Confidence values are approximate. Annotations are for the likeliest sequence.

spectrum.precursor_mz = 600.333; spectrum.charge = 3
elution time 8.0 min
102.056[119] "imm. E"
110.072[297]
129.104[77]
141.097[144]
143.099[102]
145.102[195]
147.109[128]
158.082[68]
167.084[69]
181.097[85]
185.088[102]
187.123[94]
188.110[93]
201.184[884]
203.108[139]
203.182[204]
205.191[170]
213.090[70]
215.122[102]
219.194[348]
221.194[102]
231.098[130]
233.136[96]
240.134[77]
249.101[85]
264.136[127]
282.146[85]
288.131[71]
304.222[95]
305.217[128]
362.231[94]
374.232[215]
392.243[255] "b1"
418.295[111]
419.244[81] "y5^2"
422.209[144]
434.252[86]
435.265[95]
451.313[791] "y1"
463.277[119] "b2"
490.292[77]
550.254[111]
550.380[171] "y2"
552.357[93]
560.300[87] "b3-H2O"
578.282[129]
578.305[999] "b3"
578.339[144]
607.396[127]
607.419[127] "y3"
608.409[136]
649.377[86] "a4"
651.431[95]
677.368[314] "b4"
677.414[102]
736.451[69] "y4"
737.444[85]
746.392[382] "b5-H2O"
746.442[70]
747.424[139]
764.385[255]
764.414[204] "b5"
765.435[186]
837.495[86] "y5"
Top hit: (itraq8)-SADVSPTTEGVK(itraq8) (confidence 0.99)
Formula: C63[13C]14H131N19[15N]2O27
Share of listed intensity explained: 36%
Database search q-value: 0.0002
From protein: Tripartite motif-containing protein 2 (Trim2, D3ZQG6)
Residues: 424-435
Taxon: Rattus norvegicus
Neutral mass: 1797.977 Da
Order not fixed by the main ion series: P6-T7

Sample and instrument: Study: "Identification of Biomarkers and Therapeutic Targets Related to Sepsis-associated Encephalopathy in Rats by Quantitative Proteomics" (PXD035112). Organism: Rattus norvegicus. The study looks for brain proteins altered in sepsis-associated encephalopathy in a rat model. Rats got cecal ligation and puncture (CLP) or sham surgery, whole brains were taken 24 h later, and pooled brain lysates from both groups were compared by isobaric-labelled quantitative proteomics. Digest: trypsin. Data acquired on TripleTOF 5600.